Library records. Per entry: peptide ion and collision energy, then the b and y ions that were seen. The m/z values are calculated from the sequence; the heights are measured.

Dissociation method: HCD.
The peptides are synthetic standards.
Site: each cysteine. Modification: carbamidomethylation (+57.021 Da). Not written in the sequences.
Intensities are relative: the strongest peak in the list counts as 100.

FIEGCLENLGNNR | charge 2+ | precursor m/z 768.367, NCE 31
175.119 100 y1
261.160 27 b2
289.162 16 y2
390.202 17 b3
403.205 28 y3
447.224 16 b4
460.226 49 y4
465.244 23 y8++
573.310 22 y5
607.254 7 b5
687.353 36 y6
720.339 22 b6
816.396 36 y7
849.381 1 b7
929.480 25 y8
1089.511 2 y9
1146.532 34 y10
1275.575 12 y11
1361.615 1 b12
1388.659 2 y12

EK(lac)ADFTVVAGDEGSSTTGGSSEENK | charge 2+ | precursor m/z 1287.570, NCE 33
330.166 66 b2
908.396 76 y9
1541.620 75 y16
1612.657 100 y17
1711.725 69 y18

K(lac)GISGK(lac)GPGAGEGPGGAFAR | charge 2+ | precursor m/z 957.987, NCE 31
175.119 26 y1
246.156 16 y2
258.145 63 b2
371.229 79 b3
393.224 12 y3
458.261 19 b4
464.262 7 y4
495.244 2 y11++
499.269 2 b10++
515.282 17 b5
521.283 6 y5
572.281 17 y13++
578.305 1 y6
592.301 1 b12++
600.791 12 y14++
669.338 5 b14++
675.357 17 y7
715.398 23 b6
726.360 4 b16++
729.360 1 y16++
732.379 62 y8
772.420 3 b7
772.876 2 y17++
829.418 3 y18++
835.413 1 b18++
857.929 2 y19++
861.421 10 y9
869.473 1 b8
918.443 51 y10
989.480 9 y11
997.531 5 b10
1046.501 11 y12
1054.553 1 b11
1143.554 65 y13
1183.595 5 b12
1200.576 100 y14
1240.617 2 b13
1394.691 1 b15
1400.692 2 y15
1451.713 1 b16
1457.713 34 y16
1544.745 35 y17
1657.829 3 y18

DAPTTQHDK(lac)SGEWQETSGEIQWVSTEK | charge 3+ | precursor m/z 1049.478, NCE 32
147.113 20 y1
187.071 12 b2
276.155 16 y2
284.124 4 b3
377.203 23 y3
385.172 2 b4
464.235 100 y4
486.219 2 b5
495.766 3 y8++
533.744 5 b9++
563.304 29 y5
577.260 9 b10++
605.770 4 b11++
670.292 32 b12++
749.383 66 y6
751.337 6 b7
763.331 20 b13++
811.389 3 y14++
827.361 8 b14++
866.364 18 b8
877.441 48 y7
891.882 5 b15++
904.429 3 y15++
942.406 9 b16++
985.922 10 b17++
990.525 22 y8
1040.977 14 y18++
1066.480 14 b9
1078.954 7 b19++
1119.568 18 y9
1135.496 4 b20++
1153.512 36 b10
1176.589 58 y10
1199.525 1 b21++
1210.533 8 b11
1263.622 40 y11
1267.078 3 y21++
1292.565 7 b22++
1339.576 36 b12
1364.669 34 y12
1493.712 22 y13
1525.655 13 b13
1621.770 12 y14
1653.714 11 b14
1782.757 3 b15

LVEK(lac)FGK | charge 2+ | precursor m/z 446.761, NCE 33
147.113 19 y1
204.134 32 y2
213.160 22 b2
342.202 1 b3
351.203 89 y3
390.219 1 y6++
542.318 1 b4
551.319 38 y4
680.361 100 y5
746.408 1 b6
779.430 50 y6

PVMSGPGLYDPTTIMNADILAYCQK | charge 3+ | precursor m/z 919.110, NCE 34
147.113 33 y1
197.128 61 b2
275.171 18 y2
328.169 22 b3
435.202 54 y3
598.265 66 y4
669.302 65 y5
739.381 40 b8
782.387 57 y6
902.444 39 b9
1010.498 56 y8
1017.471 100 b10
1195.578 32 y10
1215.571 18 b12
1326.618 20 y11

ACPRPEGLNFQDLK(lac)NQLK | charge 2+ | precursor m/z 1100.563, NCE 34
147.113 74 y1
260.197 59 y2
388.255 32 y3
502.298 100 y4
702.414 51 y5
768.346 71 b7
815.499 57 y6

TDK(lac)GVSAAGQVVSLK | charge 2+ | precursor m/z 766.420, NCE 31
147.113 31 y1
217.082 11 b2
260.197 8 y2
347.229 41 y3
366.182 1 b7++
417.198 42 b3
446.297 23 y4
474.219 38 b4
494.241 1 b10++
545.366 13 y5
558.325 1 y12++
573.288 24 b5
593.309 1 b12++
658.383 3 y13++
660.320 7 b6
673.424 3 y6
715.896 1 y14++
730.446 28 y7
731.357 3 b7
801.483 38 y8
802.394 3 b8
859.416 1 b9
872.520 27 y9
959.552 100 y10
987.474 3 b10
1058.620 17 y11
1115.642 43 y12
1315.758 6 y13

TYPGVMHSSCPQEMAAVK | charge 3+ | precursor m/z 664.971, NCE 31
147.113 46 y1
159.113 20 y3++
246.181 24 y2
265.118 66 b2
317.218 14 y3
388.255 21 y4
388.702 1 y7++
437.200 2 b8++
437.229 51 y8++
517.244 10 y9++
519.296 16 y5
560.760 5 y10++
604.276 2 y11++
648.339 43 y6
672.805 14 y12++
738.326 17 y13++
776.397 9 y7
787.860 5 y14++
816.371 32 y15++
864.897 100 y16++
873.450 59 y8
874.365 2 b16++
946.429 3 y17++
1033.480 20 y9
1120.513 18 y10
1207.545 20 y11
1344.604 12 y12
1475.644 3 y13

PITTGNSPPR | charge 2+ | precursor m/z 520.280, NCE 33
175.119 1 y1
211.144 19 b2
272.172 1 y2
312.192 6 b3
364.688 1 y7++
369.224 7 y3
413.239 1 b4
415.212 1 y8++
456.257 4 y4
471.754 1 y9++
570.299 4 y5
584.304 1 b6
627.321 16 y6
671.336 1 b7
728.369 23 y7
768.389 1 b8
829.416 100 y8
942.500 16 y9

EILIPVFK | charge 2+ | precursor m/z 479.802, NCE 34
147.113 7 y1
243.134 8 b2
245.655 3 y4++
294.181 54 y2
356.218 3 b3
393.250 6 y3
490.302 100 y4
603.386 10 y5
716.471 14 y6

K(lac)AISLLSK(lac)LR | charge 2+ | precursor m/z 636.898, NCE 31
175.119 18 y1
272.160 74 b2
288.203 7 y2
385.245 53 b3
472.277 10 b4
488.319 7 y3
501.321 1 y8++
575.351 31 y4
585.361 5 b5
688.435 43 y5
698.445 1 b6
785.477 2 b7
801.519 26 y6
888.551 100 y7
985.593 1 b8
1001.635 71 y8
1072.672 20 y9
1098.677 1 b9